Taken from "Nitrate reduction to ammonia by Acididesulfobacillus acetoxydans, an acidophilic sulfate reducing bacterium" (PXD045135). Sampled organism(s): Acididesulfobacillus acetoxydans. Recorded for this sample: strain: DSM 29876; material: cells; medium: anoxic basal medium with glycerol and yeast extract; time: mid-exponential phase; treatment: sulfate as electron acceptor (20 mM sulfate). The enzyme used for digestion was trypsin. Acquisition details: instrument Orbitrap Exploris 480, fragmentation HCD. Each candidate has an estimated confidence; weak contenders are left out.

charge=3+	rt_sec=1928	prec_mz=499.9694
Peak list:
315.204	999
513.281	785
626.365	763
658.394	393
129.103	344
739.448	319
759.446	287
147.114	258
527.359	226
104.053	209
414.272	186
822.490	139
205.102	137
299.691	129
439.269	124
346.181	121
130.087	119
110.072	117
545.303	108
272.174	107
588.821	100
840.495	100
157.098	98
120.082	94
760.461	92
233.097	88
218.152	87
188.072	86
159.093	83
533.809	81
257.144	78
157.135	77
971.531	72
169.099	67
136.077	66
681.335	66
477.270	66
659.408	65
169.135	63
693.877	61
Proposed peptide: LRQDILTMLVPAK 99%
Modifications: none
Share of listed intensity explained: 79%
Protein match: 1-deoxy-D-xylulose-5-phosphate synthase (DEACI_0331, A0A8S0WKY8)
Position in protein: 15-27
Protein's organism: Acididesulfobacillus acetoxydans
Stretches of unproven order: L1-D4
What each peak is: 147.114 y1, 218.152 y2, 315.204 y3, 414.272 y4, 527.359 y5, 658.394 y6, 759.446 y7, 513.281 b4, 257.144 b4 2+, 626.365 b5, 739.448 b6, 840.495 b7, 971.531 b8, 129.103 y1-H2O, 130.087 y1-NH3, 822.490 b7-H2O, 477.270 b8-H2O 2+, 533.809 b9-H2O 2+, 169.099 int. PA, 205.102 int. TM-CO, 233.097 int. TM, 346.181 int. LTM, 104.053 Imm-M